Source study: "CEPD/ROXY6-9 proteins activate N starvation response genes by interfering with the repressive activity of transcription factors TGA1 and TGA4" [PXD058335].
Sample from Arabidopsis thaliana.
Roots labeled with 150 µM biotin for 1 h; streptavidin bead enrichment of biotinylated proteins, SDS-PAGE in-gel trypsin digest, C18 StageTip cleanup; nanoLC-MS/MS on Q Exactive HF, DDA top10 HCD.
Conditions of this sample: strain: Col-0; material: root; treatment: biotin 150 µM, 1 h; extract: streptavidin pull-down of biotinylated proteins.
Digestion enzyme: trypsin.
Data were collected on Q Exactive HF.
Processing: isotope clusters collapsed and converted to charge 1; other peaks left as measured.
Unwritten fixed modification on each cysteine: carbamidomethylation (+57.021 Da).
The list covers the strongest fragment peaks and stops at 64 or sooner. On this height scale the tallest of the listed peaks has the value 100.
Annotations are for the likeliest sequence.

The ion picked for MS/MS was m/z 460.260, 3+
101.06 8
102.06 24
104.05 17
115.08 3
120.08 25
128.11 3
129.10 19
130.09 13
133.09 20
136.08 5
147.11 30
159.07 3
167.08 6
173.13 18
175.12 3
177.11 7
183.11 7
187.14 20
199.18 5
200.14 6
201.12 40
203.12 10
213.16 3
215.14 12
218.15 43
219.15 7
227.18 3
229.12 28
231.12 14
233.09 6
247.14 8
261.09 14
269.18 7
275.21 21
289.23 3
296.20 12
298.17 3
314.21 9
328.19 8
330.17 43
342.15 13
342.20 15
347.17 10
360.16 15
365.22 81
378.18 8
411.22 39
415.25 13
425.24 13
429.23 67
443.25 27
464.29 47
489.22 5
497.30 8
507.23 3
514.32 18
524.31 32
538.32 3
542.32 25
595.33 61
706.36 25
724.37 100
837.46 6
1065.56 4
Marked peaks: {"102.06": "imm. E", "104.05": "imm. M", "120.08": "imm. F", "129.10": "y1-H2O", "130.09": "y1-NH3", "147.11": "y1", "173.13": "a2", "183.11": "y3^2", "187.14": "internal TI-CO", "199.18": "internal LI-CO", "200.14": "y2-H2O", "201.12": "b2", "203.12": "internal MV-CO", "215.14": "internal TI", "218.15": "y2", "219.15": "internal VF-CO", "227.18": "internal LI", "229.12": "internal ID", "231.12": "internal MV", "233.09": "internal EM-CO", "247.14": "internal VF", "261.09": "internal EM", "296.20": "b3-H2O", "298.17": "y5^2", "314.21": "b3", "330.17": "internal TID", "342.15": "internal EMV-H2O", "342.20": "internal IDL", "360.16": "internal EMV", "365.22": "y3", "378.18": "internal MVF", "411.22": "b4-H2O", "429.23": "b4", "443.25": "internal TIDL", "464.29": "y4", "507.23": "internal EMVF", "514.32": "a5", "524.31": "b5-H2O", "542.32": "b5", "595.33": "y5", "706.36": "y6-H2O", "724.37": "y6", "837.46": "y7", "1065.56": "y9"}
Call: VTIDLIEMVFAK
Confidence: 0.99
PTMs: none
Molecular formula: C64H107N13O18S
Calculated mass: 1377.7578 Da
Matched intensity: 87%
Order not shown by the fragments: V1-T2